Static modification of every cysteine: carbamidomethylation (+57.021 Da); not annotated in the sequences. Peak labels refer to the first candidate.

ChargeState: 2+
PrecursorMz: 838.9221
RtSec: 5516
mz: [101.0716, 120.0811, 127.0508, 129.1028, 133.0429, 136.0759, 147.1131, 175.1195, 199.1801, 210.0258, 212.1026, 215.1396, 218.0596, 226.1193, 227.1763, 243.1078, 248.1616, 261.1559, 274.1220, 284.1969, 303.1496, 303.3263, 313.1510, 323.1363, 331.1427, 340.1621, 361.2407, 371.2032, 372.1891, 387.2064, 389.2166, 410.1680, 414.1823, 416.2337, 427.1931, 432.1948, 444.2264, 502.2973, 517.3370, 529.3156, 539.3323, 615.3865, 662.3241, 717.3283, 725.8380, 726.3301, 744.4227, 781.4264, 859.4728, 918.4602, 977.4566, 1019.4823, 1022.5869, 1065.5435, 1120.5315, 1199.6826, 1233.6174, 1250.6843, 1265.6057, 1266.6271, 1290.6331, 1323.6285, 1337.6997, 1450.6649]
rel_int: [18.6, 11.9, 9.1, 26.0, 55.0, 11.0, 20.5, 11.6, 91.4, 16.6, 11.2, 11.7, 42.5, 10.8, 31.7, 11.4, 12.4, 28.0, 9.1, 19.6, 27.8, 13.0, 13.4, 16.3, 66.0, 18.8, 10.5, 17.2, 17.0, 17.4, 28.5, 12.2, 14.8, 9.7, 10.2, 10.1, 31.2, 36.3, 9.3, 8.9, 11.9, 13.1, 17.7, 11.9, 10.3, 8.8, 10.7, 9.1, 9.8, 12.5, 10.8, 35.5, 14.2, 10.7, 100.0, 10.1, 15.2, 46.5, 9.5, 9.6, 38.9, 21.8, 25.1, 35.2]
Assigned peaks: 101.07: imm Q, 129.10: y1-H2O, 133.04: imm C(cam), 147.11: y1, 199.18: a2, 215.14: internal IT, 218.06: internal CG, 227.18: b2, 243.11: internal QN, 261.16: y2, 274.12: internal IC, 331.14: internal ICG, 371.20: y3-H2O, 372.19: y3-NH3, 387.21: b3, 389.22: y3, 416.23: a4, 432.19: internal CGIT, 444.23: b4, 502.30: y4, 615.39: y5, 717.33: y12-NH3++, 725.84: y12++, 744.42: y6, 1019.48: y8, 1120.53: y9, 1233.62: y10, 1290.63: y11, 1450.66: y12
Suggested sequence: LICGITCDELLQNK
Probability: 0.99
Modifications: only the fixed ones; Molecular formula: C70H121N19O24S2; Explained intensity: 63%; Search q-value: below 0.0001; Observed mass: 1675.830 Da

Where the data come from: Enzyme: trypsin. Fragmentation: HCD.